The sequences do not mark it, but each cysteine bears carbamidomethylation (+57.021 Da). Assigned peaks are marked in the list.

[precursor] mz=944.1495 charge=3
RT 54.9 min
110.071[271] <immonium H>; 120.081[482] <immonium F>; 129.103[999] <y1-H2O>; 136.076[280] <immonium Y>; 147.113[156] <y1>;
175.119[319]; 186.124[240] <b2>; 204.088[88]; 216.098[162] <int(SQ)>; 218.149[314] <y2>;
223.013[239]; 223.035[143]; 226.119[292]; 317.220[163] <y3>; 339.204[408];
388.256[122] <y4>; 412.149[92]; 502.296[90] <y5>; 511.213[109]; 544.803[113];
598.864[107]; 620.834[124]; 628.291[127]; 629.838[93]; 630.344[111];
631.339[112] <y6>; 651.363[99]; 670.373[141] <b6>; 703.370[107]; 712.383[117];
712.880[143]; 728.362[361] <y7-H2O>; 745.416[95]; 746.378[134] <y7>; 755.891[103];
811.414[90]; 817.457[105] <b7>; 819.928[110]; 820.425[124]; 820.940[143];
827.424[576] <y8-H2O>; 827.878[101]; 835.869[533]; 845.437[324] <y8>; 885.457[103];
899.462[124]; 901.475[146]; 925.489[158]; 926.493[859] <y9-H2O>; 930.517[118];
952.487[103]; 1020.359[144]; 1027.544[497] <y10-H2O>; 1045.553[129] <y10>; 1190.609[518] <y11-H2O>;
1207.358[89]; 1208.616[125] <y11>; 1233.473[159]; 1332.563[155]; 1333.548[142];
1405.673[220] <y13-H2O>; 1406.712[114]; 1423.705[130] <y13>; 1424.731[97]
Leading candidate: GKPIHHFVGVSTFSQYTVVDENAVAK
Match probability: 90%
Calculated mass: 2829.4450 Da; Matched intensity: 56%; Bond coverage: 14 of 25; Source protein: Alcohol dehydrogenase 1C (ADH1C, P00326); Protein's organism: Homo sapiens; Neutral mass: 2829.427 Da; Order not shown by the fragments: G1-K2, P3-H6, V8-F13, S14-Q15, T17-V18

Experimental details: The sample originates from Homo sapiens. Conditions of this sample: material: liver tissue; method: LC-MS/MS, Q Exactive HF. Fragmentation by HCD.